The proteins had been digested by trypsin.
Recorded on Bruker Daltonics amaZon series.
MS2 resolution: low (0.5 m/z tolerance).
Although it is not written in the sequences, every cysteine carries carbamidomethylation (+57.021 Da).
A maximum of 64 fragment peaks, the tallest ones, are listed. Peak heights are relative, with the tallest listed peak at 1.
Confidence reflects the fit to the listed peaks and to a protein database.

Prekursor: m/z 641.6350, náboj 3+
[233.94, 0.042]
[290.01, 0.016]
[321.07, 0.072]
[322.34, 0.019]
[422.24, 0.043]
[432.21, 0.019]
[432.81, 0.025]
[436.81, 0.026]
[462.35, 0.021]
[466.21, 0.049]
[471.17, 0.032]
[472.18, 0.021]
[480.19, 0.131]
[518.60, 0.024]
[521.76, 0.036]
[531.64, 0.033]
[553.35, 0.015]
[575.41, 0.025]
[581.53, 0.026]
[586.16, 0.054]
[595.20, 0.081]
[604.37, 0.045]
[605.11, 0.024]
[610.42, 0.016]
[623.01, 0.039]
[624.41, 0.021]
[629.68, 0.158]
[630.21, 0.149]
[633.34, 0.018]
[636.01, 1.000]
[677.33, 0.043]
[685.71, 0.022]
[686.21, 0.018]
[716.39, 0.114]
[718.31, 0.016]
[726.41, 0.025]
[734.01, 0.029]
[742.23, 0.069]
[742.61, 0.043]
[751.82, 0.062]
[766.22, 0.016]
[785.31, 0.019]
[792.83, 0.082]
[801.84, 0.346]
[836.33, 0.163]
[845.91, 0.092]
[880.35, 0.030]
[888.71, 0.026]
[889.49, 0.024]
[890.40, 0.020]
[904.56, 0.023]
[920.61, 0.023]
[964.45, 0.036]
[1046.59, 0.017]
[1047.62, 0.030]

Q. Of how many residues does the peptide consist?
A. 18 residues long.

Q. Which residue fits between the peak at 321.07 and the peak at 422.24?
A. The residue mass of threonine (T) is 101.05, which matches the gap of 101.17.

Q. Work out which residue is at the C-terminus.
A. Lysine [K].

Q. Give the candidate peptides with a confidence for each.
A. ATHEYGAGTATFYMTSSK, 99%

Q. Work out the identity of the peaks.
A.
321.07,y3+
422.24,y4+
480.19,b10++
595.20,b12-H2O++
604.37,b12++
636.01,precursor-H2O+++
685.71,b13++
716.39,y6+
792.83,b15-H2O++
801.84,b15++
836.33,b16-H2O++
964.45,y8+